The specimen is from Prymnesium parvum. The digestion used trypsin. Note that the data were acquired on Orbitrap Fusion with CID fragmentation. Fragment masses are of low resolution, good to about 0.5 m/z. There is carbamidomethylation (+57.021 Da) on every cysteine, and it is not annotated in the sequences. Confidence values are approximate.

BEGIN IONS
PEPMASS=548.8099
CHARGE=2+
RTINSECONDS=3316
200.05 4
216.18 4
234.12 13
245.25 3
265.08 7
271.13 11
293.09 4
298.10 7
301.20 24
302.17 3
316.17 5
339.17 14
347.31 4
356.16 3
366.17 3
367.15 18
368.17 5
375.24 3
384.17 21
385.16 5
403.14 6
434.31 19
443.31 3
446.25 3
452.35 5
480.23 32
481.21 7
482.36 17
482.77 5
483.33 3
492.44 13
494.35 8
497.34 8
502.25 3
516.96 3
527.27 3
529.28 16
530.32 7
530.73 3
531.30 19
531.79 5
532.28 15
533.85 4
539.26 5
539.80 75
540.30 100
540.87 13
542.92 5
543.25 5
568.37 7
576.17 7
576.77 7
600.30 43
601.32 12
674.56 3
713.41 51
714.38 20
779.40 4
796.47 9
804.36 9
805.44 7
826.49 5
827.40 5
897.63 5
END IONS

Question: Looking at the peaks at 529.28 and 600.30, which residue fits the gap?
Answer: The gap comes to 71.02. The residue that fits is alanine (A), residue mass 71.04.

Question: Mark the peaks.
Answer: 301.20: y3+, 529.28: y5+, 600.30: y6+, 713.41: y7+, 826.49: y8+, 200.05: b2+, 271.13: b3+, 384.17: b4+, 497.34: b5+, 568.37: b6+, 796.47: b8+, 366.17: b4-H2O+, 367.15: b4-NH3+, 480.23: b5-NH3+, 779.40: b8-NH3+, 356.16: a4+, 540.30: precursor-H2O++, 368.17: b4-NH3+ 13C, 385.16: b4+ 13C, 481.21: b5-NH3+ 13C, 530.32: y5+ 13C, 601.32: y6+ 13C, 714.38: y7+ 13C

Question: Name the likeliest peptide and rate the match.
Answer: QAAIIAPMPGK
P(correct): 99%

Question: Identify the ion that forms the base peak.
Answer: Assignment for m/z 540.30: precursor-H2O++, i.e. the whole peptide after loss of water.

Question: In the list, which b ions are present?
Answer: b2, b3, b4, b5, b6 and b8.

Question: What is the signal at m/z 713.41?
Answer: m/z 713.41, ion y7+, the last 7 residues (IAPMPGK), charge 1+.

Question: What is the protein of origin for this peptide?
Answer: Uncharacterized protein (AB1Y20_003520, A0AB34J781), residues 658 to 668.